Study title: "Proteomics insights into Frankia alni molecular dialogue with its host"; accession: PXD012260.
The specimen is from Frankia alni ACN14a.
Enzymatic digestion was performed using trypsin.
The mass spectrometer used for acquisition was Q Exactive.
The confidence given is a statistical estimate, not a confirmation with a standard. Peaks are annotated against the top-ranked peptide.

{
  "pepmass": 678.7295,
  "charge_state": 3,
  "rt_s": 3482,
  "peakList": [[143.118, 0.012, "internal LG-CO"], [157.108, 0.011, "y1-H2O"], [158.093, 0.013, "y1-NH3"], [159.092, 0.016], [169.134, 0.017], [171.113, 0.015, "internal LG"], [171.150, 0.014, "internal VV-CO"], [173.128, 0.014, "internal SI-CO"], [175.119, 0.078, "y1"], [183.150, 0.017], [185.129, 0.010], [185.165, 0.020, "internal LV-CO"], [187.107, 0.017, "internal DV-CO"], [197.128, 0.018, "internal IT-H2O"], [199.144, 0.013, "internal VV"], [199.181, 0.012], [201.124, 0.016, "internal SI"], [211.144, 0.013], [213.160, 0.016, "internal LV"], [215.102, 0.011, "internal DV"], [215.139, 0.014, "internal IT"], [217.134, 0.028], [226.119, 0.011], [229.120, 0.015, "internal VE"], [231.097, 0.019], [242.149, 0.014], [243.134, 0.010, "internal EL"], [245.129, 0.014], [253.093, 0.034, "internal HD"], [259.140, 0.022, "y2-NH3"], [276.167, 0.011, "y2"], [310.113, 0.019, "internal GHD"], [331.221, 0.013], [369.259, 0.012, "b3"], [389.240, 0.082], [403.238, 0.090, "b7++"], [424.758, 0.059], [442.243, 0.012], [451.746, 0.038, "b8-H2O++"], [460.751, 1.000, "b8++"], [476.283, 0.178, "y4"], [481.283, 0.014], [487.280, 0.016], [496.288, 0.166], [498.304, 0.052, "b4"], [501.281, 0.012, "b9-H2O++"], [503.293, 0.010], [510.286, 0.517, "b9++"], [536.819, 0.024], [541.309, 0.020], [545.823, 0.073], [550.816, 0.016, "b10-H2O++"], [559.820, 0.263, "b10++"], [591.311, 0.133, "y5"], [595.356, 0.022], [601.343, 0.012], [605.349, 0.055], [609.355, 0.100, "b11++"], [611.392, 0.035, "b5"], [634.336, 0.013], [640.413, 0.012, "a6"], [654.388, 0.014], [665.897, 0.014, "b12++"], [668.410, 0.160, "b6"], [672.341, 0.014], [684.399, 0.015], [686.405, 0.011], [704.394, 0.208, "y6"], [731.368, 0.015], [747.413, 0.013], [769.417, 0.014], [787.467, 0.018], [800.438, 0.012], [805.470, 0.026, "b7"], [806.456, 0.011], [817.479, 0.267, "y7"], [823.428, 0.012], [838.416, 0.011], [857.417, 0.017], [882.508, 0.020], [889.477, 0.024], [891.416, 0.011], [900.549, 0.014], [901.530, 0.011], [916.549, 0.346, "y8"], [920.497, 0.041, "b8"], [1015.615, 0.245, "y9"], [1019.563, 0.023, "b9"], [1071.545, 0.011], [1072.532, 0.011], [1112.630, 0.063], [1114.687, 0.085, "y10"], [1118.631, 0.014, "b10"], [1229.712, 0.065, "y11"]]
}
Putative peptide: RLVELGHDVVVLLDSITR (99%)
PTMs: none
Molecular formula: C90H156N26O27
Monoisotopic mass: 2033.1633 Da
Precursor mass error: +1.6 ppm
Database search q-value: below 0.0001
Protein: Transcription termination factor Rho (rho, Q0RD98)
Protein positions: 619-636
Order not fixed by the main ion series: R1-V3, S15-I16